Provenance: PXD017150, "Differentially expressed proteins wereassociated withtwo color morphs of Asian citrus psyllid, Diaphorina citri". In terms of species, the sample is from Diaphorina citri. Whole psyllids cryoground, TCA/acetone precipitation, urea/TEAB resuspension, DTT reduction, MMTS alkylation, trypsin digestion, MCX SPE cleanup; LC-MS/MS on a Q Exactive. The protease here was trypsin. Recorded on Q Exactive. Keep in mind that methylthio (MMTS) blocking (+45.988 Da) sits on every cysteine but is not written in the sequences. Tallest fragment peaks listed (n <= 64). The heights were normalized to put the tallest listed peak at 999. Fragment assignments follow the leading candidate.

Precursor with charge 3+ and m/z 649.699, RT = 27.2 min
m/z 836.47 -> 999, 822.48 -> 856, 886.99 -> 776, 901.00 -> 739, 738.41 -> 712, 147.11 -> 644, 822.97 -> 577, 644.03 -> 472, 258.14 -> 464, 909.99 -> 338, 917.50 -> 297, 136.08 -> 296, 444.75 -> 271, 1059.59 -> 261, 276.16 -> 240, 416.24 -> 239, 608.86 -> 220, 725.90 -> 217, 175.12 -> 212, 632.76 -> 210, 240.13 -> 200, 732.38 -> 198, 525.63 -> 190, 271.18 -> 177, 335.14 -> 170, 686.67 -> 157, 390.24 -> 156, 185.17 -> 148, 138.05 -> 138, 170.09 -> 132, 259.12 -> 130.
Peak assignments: y1 +K 147.11 | y2 +E 276.16 | y7^2 444.75 | y15^2 917.50 | b7^2 416.24 | b9 +ID 1059.59 | b12^2 +RPY 738.41 | b14^2 +PV 836.47 | b15^2 +E 901.00 | y2-H2O 258.14 | a2 185.17 | p-NH3^3 644.03 | Imm-Y 136.08
Likeliest peptide: IVERPVHIDRPYPVEK
ID confidence: highly likely
Theoretical neutral mass: 1946.0738 Da
Bond coverage: 6 of 15
Taxon: Diaphorina citri
Measured neutral mass: 1946.075 Da
Order taken from the database: V2-H7, I8-D9, R10-Y12, P13-V14